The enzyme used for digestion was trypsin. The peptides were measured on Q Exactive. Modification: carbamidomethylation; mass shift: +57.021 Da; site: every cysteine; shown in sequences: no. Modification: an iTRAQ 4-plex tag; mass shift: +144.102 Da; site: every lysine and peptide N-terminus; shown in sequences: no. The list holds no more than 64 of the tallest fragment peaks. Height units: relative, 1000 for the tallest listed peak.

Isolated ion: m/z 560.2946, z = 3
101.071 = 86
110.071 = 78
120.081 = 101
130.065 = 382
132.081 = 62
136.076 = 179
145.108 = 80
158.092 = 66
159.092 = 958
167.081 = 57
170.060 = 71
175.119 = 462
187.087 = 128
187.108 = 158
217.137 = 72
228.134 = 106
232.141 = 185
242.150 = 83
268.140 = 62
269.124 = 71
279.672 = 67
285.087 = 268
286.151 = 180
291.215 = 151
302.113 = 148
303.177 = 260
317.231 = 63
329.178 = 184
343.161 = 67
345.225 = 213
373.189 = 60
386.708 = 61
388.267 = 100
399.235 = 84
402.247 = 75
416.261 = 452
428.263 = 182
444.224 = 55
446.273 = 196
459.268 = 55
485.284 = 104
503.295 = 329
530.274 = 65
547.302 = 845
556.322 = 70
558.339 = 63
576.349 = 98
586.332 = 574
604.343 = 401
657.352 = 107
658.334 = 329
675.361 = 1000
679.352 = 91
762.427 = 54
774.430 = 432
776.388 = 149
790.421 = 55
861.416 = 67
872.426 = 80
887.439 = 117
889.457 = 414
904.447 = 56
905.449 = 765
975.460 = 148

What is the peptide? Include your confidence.
1. SLTGTWDVQMLQR (0.99)

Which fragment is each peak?
y1 = 175.119; y2 = 303.177; y3 = 416.261; y4 = 547.302; y5 = 675.361; y6 = 774.430; y7 = 889.457; b1 = 232.141; b2 = 345.225; b3 = 446.273; b4 = 503.295; b5 = 604.343; b6 = 790.421; b7 = 905.449; y1-NH3 = 158.092; y2-NH3 = 286.151; y3-NH3 = 399.235; y4-NH3 = 530.274; y5-NH3 = 658.334; y7-NH3 = 872.426; b3-H2O = 428.263; b4-H2O = 485.284; b5-H2O = 586.332; b7-H2O = 887.439; a2 = 317.231; a5 = 576.349; a6 = 762.427; int(VQ) = 228.134; int(LQ) = 242.150; int(WD) = 302.113; int(DVQ) = 343.161; int(QML) = 373.189; immonium Q = 101.071; immonium W = 159.092; tag ion = 145.108

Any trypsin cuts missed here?
No, none.

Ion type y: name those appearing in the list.
y1, y2, y3, y4, y5, y6 and y7.

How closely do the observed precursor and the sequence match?
Against the calculated m/z of 560.2950, the error is -0.6 ppm.

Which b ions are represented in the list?
b1, b2, b3, b4, b5, b6 and b7.